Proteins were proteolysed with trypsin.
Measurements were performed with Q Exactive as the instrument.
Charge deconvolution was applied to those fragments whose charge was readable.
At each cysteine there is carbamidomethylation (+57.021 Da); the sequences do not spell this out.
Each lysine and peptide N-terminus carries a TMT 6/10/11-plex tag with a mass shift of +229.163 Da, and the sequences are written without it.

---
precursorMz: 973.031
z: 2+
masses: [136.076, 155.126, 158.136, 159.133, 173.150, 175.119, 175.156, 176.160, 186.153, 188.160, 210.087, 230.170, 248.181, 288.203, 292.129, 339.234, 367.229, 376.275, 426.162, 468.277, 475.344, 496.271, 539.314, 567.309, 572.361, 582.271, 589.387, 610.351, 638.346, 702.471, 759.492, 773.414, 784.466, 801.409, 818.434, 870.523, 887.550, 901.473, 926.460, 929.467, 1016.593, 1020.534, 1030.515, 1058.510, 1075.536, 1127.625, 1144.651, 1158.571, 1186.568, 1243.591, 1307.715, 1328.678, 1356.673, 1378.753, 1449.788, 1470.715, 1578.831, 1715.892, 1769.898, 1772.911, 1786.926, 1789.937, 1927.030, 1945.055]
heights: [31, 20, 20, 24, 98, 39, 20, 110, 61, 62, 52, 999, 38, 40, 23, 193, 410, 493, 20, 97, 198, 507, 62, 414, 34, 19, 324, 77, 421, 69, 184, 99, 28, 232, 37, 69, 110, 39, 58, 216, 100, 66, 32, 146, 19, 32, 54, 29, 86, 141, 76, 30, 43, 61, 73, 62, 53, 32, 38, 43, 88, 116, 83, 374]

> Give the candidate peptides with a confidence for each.
1. HEAAYQEQGINVK	99%

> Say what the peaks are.
- immonium Y, 136.076
- cleaved tag, 230.170
- int YQ, 292.129
- a1, 339.234
- b1, 367.229
- y1, 376.275
- a2, 468.277
- y2, 475.344
- b2, 496.271
- a3, 539.314
- b3, 567.309
- y3-NH3, 572.361
- y3, 589.387
- a4, 610.351
- b4, 638.346
- y4, 702.471
- y5, 759.492
- a5, 773.414
- b5, 801.409
- y6-NH3, 870.523
- y6, 887.550
- a6, 901.473
- b6, 929.467
- y7, 1016.593
- a7, 1030.515
- b7, 1058.510
- y8-NH3, 1127.625
- y8, 1144.651
- a8, 1158.571
- b8, 1186.568
- b9, 1243.591
- y9, 1307.715
- a10, 1328.678
- b10, 1356.673
- y10, 1378.753
- y11, 1449.788
- b11, 1470.715
- y12, 1578.831
- precursor, 1945.055